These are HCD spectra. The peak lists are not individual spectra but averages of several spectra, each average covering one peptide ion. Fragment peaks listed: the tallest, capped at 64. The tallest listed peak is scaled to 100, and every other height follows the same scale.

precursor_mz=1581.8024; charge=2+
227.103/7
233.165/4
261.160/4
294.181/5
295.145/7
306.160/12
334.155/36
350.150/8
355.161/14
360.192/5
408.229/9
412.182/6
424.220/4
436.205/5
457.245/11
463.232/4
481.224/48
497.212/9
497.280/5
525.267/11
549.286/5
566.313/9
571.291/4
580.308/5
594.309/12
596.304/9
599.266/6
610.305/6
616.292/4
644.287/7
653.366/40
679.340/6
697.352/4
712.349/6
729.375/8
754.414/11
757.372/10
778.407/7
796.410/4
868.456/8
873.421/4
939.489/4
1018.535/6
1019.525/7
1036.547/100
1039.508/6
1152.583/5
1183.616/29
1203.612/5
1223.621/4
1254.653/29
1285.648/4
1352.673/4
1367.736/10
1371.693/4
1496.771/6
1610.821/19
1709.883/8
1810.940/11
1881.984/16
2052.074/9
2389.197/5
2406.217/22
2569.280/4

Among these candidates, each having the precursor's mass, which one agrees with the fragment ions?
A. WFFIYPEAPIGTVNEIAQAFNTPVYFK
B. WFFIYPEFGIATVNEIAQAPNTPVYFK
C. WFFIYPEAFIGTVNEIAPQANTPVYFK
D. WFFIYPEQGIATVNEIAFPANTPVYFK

Option D.

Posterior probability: 99%
Matched peaks:
- 227.103: internal PE
- 233.165: internal FI-CO
- 261.160: internal FI
- 294.181: y2
- 295.145: internal FF
- 306.160: a2
- 334.155: b2
- 355.161: internal PEQ
- 360.192: internal PVY
- 408.229: internal FFI
- 412.182: internal PEQG
- 424.220: internal FIY
- 457.245: y3
- 481.224: b3
- 525.267: internal PEQGI
- 566.313: a4
- 571.291: internal FFIY
- 580.308: internal PANTPV
- 594.309: b4
- 596.304: internal PEQGIA
- 653.366: y5
- 729.375: a5
- 754.414: y6
- 757.372: b5
- 868.456: y7
- 939.489: y8
- 1018.535: y9-H2O
- 1019.525: y9-NH3
- 1036.547: y9
- 1183.616: y10
- 1203.612: y22(2+)
- 1254.653: y11
- 1352.673: b11
- 1367.736: y12
- 1496.771: y13
- 1610.821: y14
- 1709.883: y15
- 1810.940: y16
- 1881.984: y17
- 2052.074: y19
- 2389.197: y22-NH3
- 2406.217: y22
- 2569.280: y23